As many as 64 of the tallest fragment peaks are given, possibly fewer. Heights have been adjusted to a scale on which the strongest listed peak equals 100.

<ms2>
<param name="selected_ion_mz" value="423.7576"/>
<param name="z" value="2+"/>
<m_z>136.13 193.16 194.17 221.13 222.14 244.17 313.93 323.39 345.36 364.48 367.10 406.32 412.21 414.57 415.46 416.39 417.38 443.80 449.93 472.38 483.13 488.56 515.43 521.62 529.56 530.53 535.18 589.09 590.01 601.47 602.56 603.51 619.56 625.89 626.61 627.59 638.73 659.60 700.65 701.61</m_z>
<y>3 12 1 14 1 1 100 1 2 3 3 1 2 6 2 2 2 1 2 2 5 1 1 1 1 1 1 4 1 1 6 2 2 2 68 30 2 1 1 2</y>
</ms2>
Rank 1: GYPVLAVK
Match probability: 99%
Formula: C41H67N9O10 | Precursor mass error: -0.5 ppm | Intensity explained: 77% | Cleavages seen: 1 of 7 | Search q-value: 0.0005 | Neutral mass: 845.501 Da
Explained peaks:
| m/z | ion |
|---|---|
| 626.61 | y6 |
| 313.93 | y6(2+) |
| 221.13 | b2 |
| 193.16 | a2 |
| 136.13 | imm. Y |
| 627.59 | y6 isotope |

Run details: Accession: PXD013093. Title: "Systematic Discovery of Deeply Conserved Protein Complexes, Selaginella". Sample origin: Selaginella moellendorffii. Sample conditions: run type: fraction series; material: green tissue; extract: native protein extract, size exclusion chromatography; fraction: SEC fraction 23. Peptides were generated by digestion with trypsin. The instrument was Orbitrap Fusion Lumos. Fragments were measured at unit resolution, so match them within 0.5 m/z.